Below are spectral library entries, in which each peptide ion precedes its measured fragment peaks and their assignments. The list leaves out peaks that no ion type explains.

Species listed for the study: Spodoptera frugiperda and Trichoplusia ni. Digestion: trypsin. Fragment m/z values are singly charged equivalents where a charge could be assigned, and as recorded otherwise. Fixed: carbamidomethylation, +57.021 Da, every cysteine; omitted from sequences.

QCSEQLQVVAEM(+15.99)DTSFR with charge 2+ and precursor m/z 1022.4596
120.081; 126 Imm-F
133.043; 90 Imm-C(cam)
175.119; 369 y1
271.086; 161 b2-H2O
272.069; 235 b2-NH3
289.096; 293 b2
322.187; 110 y2
327.131; 127 internal-SEQ-H2O
345.141; 320 internal-SEQ
358.117; 93 b3-H2O
359.102; 301 b3-NH3
370.210; 92 internal-QLQ
376.130; 80 b3
409.217; 185 y3
487.161; 217 b4-H2O
488.147; 229 b4-NH3
505.171; 213 b4
510.268; 668 y4
615.217; 228 b5-H2O
616.204; 299 b5-NH3
625.296; 135 y5
633.232; 109 b5
708.333; 230 y6-CH4SO
728.304; 83 b6-H2O
729.288; 445 b6-NH3
746.317; 94 b6
772.329; 168 y6
837.379; 296 y7-CH4SO
856.364; 134 b7-H2O
901.375; 118 y7
908.410; 954 y8-CH4SO
955.422; 40 b8-H2O
956.424; 152 b8-NH3
972.412; 703 y8
1007.477; 999 y9-CH4SO
1055.492; 39 b9-NH3
1071.477; 565 y9
1106.549; 735 y10-CH4SO
1170.550; 401 y10
1234.605; 740 y11-CH4SO
1281.572; 96 y11-NH3
1298.603; 323 y11
1347.693; 512 y12-CH4SO
1411.694; 243 y12
1475.749; 151 y13-CH4SO
Certainty: 0.99

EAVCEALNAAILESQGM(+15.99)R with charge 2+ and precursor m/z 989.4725
133.043; 364 Imm-C(cam)
158.092; 53 y1-NH3
173.092; 141 a2
175.119; 349 y1
183.077; 119 b2-H2O
201.087; 551 b2
282.145; 173 b3-H2O
299.172; 113 internal-ALN
300.155; 205 b3
315.176; 95 y3-CH4SO
343.108; 69 internal-CEA-H2O
361.117; 905 internal-CEA
370.211; 64 internal-ALNA
379.175; 158 y3
389.149; 155 internal-VCE
442.176; 103 b4-H2O
443.238; 59 y4-CH4SO
460.186; 240 b4
474.200; 94 internal-CEAL
507.234; 77 y4
530.270; 373 y5-CH4SO
571.212; 148 b5-H2O
589.227; 76 b5
594.264; 375 y5
642.255; 222 b6-H2O
659.308; 275 y6-CH4SO
660.265; 153 b6
723.307; 325 y6
772.396; 645 y7-CH4SO
836.391; 591 y7
885.479; 452 y8-CH4SO
940.418; 92 b9-H2O
941.400; 66 b9-NH3
949.476; 348 y8
956.516; 699 y9-CH4SO
1020.515; 414 y9
1027.554; 495 y10-CH4SO
1091.550; 310 y10
1141.596; 999 y11-CH4SO
1188.574; 56 y11-NH3
1205.593; 452 y11
1254.679; 569 y12-CH4SO
1318.680; 247 y12
1325.720; 386 y13-CH4SO
1389.719; 162 y13
1454.760; 193 y14-CH4SO
1518.764; 100 y14
1614.783; 62 y15-CH4SO
Certainty: 0.99

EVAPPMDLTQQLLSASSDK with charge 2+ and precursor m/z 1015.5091
129.102; 89 y1-H2O
130.086; 67 y1-NH3
141.102; 102 internal-AP-CO
147.113; 131 y1
159.077; 22 internal-SA
169.097; 70 internal-AP
195.113; 24 internal-PP
201.123; 154 a2
211.108; 34 b2-H2O
229.119; 119 b2
242.150; 36 internal-QL
262.139; 73 y2
282.145; 61 b3-H2O
344.127; 84 internal-PMD
349.172; 93 y3
365.219; 34 internal-VAPP
397.207; 22 b4
436.204; 156 y4
441.180; 261 internal-PPMD
457.209; 38 internal-PMDL
507.242; 110 y5
554.262; 76 internal-PPMDL
576.261; 25 y6-H2O
594.273; 232 y6
655.312; 33 internal-PPMDLT
707.357; 119 y7
820.441; 85 y8
931.479; 29 y9-NH3
948.496; 73 y9
1058.553; 210 y10-H2O
1076.559; 61 y10
1177.606; 120 y11
1290.688; 87 y12
1405.711; 79 y13
1536.758; 26 y14
1615.794; 32 y15-H2O
1633.811; 184 y15
1712.848; 100 y16-H2O
1730.861; 999 y16
Certainty: 0.99

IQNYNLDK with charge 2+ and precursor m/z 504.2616
129.102; 345 y1-H2O
130.086; 140 y1-NH3
136.076; 999 Imm-Y
147.113; 250 y1
214.154; 21 a2
225.123; 140 b2-NH3
242.150; 155 b2
244.130; 39 y2-H2O
262.140; 263 y2
343.163; 45 internal-NLD
375.223; 190 y3
391.199; 25 internal-YNL
392.156; 158 internal-NYN
472.240; 74 y4-NH3
489.266; 187 y4
615.284; 32 b5-H2O
616.272; 94 b5-NH3
633.295; 399 b5
652.331; 142 y5
749.344; 66 y6-NH3
766.372; 294 y6
876.419; 146 y7-H2O
877.406; 214 y7-NH3
894.432; 86 y7
Certainty: 0.99